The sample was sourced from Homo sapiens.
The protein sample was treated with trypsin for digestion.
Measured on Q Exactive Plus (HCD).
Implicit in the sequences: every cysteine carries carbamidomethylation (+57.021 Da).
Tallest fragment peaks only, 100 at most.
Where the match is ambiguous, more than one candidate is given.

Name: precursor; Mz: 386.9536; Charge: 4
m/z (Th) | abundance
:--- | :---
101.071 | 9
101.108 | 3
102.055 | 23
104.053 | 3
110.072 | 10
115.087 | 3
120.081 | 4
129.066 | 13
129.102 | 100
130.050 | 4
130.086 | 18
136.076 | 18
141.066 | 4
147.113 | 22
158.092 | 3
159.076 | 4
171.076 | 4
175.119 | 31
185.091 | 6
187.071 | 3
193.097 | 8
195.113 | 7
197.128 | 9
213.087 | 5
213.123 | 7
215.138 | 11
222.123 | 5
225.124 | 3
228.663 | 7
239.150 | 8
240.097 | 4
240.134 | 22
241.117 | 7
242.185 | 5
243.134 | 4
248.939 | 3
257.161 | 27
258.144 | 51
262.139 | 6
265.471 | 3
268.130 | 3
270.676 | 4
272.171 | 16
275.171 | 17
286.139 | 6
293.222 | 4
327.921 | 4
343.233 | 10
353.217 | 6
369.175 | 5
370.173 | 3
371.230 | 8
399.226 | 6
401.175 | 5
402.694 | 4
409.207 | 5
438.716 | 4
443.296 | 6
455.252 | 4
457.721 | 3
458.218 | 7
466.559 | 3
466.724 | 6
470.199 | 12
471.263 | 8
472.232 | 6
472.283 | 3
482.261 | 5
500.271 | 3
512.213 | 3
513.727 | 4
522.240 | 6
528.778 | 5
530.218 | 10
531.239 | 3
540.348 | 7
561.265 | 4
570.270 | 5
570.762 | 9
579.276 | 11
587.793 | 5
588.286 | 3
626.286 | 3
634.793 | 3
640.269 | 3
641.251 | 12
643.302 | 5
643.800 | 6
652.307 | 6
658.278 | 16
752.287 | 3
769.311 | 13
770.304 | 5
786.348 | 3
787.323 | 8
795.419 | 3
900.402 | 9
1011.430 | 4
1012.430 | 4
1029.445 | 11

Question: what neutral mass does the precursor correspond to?
1543.785 Da = 4 × (m/z − 1.00728).

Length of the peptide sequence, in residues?
Residues: 12.

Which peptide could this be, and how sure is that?
IKELEQEREDQK
P(correct): 99%

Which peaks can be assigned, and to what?
101.07 = Q immonium, 101.11 = K immonium, 102.06 = E immonium, 129.10 = y1-H2O+, 130.09 = y1-NH3+, 147.11 = y1+, 242.19 = b2+, 257.16 = y2-H2O+, 258.14 = y2-NH3+, 275.17 = y2+, 343.23 = a3+, 353.22 = b3-H2O+, 371.23 = b3+, 401.18 = internal-RED, 402.69 = y6++, 457.72 = y7-H2O++, 458.22 = y7-NH3++, 466.72 = y7++, 500.27 = internal-KELE, 522.24 = y8-H2O++, 530.22 = internal-ERED, 531.24 = y8++, 579.28 = y9-NH3++, 587.79 = y9++, 643.30 = y10-H2O++, 643.80 = y10-NH3++, 652.31 = y10++

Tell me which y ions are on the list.
y1, y2, y6, y7, y8, y9 and y10.

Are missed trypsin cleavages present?
2 found, after K2 and R8.

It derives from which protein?
Survival of motor neuron-related-splicing factor 30 (SMNDC1, O75940), residues 164 to 175.